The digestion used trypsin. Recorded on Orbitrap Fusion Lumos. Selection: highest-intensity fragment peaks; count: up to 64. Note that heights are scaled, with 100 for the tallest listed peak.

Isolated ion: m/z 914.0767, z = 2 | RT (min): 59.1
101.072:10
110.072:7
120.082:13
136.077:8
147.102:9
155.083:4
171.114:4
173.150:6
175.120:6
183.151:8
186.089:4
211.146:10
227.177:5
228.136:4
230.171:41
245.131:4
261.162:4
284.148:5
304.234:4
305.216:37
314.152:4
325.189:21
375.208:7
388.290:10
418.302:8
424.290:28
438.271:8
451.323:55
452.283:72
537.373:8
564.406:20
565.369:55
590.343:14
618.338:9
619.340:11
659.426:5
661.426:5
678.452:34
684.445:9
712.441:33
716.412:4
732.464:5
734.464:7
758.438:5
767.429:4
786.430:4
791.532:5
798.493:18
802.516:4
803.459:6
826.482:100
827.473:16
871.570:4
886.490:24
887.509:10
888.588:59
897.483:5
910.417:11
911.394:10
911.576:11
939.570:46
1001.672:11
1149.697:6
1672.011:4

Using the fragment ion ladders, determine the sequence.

Precursor m/z = 914.0767, charge = 2+, neutral mass = 1826.139 Da.

In the y series, reading runs from the C-terminus and begins at water plus a proton (19.018):
y1 451.323: +432.305 = K(+304.21)
y2 564.406: +113.083 = L/I
y3 678.452: +114.046 = N
y4 791.532: +113.080 = L/I
y5 888.588: +97.056 = P
y6 1001.672: +113.084 = L/I
Subtract the last y ion from the whole peptide (MH+): 825.47 = a gap, left open

For the b series, read from the N-terminus and start from a proton (1.007):
b1 452.283: +451.276 = F with the terminal +304.21
b2 565.369: +113.086 = L/I
b3 712.441: +147.072 = F
b4 826.482: +114.041 = N
b5 939.570: +113.088 = L/I
b7 1149.697: +210.127 = a gap consistent with L/I + P
Last b ion to whole peptide (MH+, less water): 659.44 = a gap, left open

The peptide in the match is [TMTpro]-FLFNLPLNIK[TMTpro], at 1826.132 Da by calculation. Caveat: nothing in these steps tells L from I.

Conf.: very high, 99%
Annotation: imm(F) at 120.08, int. LP-CO at 183.15, int. LP at 211.15, int. NL at 228.14, int. LF at 261.16, whole tag at 305.22, int. NLP at 325.19, a1 at 424.29, int. NLPL at 438.27, y1 at 451.32, b1 at 452.28, a2 at 537.37, y2 at 564.41, b2 at 565.37, y3-NH3 at 661.43, y3 at 678.45, a3 at 684.45, b3 at 712.44, y4 at 791.53, b4 at 826.48, y5-NH3 at 871.57, y5 at 888.59, a5 at 911.58, b5 at 939.57, y6 at 1001.67, b7 at 1149.70